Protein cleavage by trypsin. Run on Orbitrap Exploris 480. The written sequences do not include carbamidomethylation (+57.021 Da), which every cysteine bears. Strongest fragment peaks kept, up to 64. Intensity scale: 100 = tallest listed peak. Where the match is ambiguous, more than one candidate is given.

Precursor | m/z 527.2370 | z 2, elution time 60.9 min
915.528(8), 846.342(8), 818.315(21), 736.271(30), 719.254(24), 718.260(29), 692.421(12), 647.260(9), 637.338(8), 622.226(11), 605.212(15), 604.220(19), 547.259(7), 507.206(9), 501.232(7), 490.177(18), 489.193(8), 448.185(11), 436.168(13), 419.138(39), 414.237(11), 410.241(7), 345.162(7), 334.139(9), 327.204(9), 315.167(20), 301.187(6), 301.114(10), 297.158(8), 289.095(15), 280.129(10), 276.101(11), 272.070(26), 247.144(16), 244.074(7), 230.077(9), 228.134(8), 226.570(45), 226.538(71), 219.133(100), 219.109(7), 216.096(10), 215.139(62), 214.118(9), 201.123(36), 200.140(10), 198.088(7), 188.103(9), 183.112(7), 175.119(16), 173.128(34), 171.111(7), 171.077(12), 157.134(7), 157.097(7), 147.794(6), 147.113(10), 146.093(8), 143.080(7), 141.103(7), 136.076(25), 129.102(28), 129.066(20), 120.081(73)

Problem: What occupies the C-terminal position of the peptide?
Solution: V = valine.

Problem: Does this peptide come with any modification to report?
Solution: No reportable modification.

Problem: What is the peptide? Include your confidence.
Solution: QCFADNVTV
Reliability: firm, 99%
Other possibilities: none in contention

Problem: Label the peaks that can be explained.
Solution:
- 120.08: imm. F
- 201.12: y2-H2O
- 214.12: internal NV
- 219.13: y2
- 230.08: internal DN
- 272.07: b2-NH3
- 289.10: b2
- 297.16: internal NVT-H2O
- 301.11: internal ADN
- 315.17: internal NVT
- 334.14: internal FAD
- 414.24: y4-H2O
- 419.14: b3-NH3
- 436.17: b3
- 489.19: b4-H2O
- 490.18: b4-NH3
- 507.21: b4
- 604.22: b5-H2O
- 622.23: b5
- 718.26: b6-H2O
- 736.27: b6
- 818.32: b7-NH3

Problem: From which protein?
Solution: GLUG domain-containing protein (CBS1_07545, A0ABX5QT97), residues 580 to 588.

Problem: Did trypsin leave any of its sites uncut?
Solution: No, none.

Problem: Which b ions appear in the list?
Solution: b2, b3, b4, b5 and b6.